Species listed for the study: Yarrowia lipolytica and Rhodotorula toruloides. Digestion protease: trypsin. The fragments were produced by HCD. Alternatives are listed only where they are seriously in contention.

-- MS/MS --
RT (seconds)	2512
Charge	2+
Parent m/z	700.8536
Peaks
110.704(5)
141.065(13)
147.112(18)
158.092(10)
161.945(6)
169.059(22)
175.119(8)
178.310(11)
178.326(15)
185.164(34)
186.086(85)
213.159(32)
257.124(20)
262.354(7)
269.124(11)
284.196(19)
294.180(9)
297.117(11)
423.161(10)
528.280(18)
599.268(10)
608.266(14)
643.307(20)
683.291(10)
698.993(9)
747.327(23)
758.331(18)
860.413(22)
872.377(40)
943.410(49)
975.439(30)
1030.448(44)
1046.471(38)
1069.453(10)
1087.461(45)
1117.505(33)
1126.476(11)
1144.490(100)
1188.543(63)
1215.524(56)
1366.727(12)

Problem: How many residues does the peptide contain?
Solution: It has 13 residues.

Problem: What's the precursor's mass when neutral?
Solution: Evaluating 2 × (m/z − 1.00728) gives 1399.693 Da.

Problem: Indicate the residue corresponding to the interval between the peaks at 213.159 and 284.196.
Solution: gap=71.037; residue=alanine (A); residue mass=71.037

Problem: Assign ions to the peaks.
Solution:
y_1-NH3: 158.092
y_1: 175.119
a_2: 185.164
b_2: 213.159
b_3: 284.196
y_6: 747.327
y_7: 860.413
y_8: 975.439
y_9: 1046.471
y_10: 1117.505
y_11: 1188.543

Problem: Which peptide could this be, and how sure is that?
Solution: VLAAADIQADEER - 99%
Likely co-fragmented peptide: ANAGGSANDDSFFK, 2+, precursor 700.81. Ions: y_1 147.112, b_2 186.086, b_3 257.124, y_2 294.180, y_4 528.280, y_5 643.307, y_6 758.331, y_7 872.377, y_8 943.410, y_9 1030.448, y_10 1087.461, y_11 1144.490, y_12 1215.524